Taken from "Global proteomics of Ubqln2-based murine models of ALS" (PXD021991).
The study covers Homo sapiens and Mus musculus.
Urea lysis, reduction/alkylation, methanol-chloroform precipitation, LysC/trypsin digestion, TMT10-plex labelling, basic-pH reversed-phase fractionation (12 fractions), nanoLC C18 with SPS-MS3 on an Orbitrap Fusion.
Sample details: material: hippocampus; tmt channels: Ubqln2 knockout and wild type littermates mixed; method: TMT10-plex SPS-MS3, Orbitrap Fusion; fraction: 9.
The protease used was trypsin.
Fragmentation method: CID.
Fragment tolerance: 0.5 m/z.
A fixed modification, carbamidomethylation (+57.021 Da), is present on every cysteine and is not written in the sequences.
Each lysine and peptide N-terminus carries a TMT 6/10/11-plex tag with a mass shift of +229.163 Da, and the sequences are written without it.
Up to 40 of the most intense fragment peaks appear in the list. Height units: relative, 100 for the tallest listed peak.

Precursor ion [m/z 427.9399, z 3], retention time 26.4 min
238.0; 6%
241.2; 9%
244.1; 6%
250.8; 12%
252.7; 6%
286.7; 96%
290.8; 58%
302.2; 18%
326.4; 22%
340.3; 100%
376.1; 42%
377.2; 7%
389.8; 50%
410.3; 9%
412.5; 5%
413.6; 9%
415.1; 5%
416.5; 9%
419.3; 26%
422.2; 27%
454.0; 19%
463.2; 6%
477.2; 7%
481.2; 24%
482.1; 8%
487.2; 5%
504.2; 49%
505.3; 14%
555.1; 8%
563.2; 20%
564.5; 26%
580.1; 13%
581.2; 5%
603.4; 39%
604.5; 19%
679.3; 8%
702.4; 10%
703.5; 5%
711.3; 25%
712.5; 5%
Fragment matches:
ion	m/z
y1 +K	376.1
y2 +Q	504.2
y2^2	252.7
y3 +V	603.4
y3^2	302.2
y4 +V	702.4
b3 +GGH	481.2
b3^2	241.2
b4 +V	580.1
b4^2	290.8
b5 +V	679.3
b5^2	340.3
b6^2 +V	389.8
b7^2 +Q	454.0
y2-NH3	487.2
b3-H2O	463.2
prec-H2O^3	422.2
y1+i	377.2
b3+i	482.1
y2+i	505.3
b4+i	581.2
y3+i	604.5
y4+i	703.5
Plausible peptides:
#1 GGHVVVQK (prob. 0.99)
Modified residues: only the fixed ones
Chemical formula: C52[13C]8H102N14[15N]2O14
Monoisotopic mass: 1280.7971 Da
Precursor mass error: +0.6 ppm
Explained intensity: 65%
Bonds covered: 5 of 7
Precursor neutral mass: 1280.798 Da